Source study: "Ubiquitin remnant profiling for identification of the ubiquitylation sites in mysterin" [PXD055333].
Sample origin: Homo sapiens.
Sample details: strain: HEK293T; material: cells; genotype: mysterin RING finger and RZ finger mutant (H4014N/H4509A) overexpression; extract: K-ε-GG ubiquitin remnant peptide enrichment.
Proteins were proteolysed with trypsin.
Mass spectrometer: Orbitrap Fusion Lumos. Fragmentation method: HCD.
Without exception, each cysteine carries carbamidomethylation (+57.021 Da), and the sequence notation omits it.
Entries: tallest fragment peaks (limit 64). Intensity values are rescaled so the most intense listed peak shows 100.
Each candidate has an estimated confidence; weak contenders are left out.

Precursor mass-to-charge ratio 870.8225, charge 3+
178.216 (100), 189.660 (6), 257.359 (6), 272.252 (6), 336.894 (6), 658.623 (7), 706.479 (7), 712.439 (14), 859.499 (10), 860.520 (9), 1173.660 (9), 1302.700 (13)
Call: AIQDAILEVLK(+114.04)EGSGLFPDLLVR
Conf.: 60%
Alternatives: nothing close
Neutral mass: 2609.446 Da
Peaks accounted for: y6 at 712.439, y7 at 859.499, y11 at 1173.660, y12 at 1302.700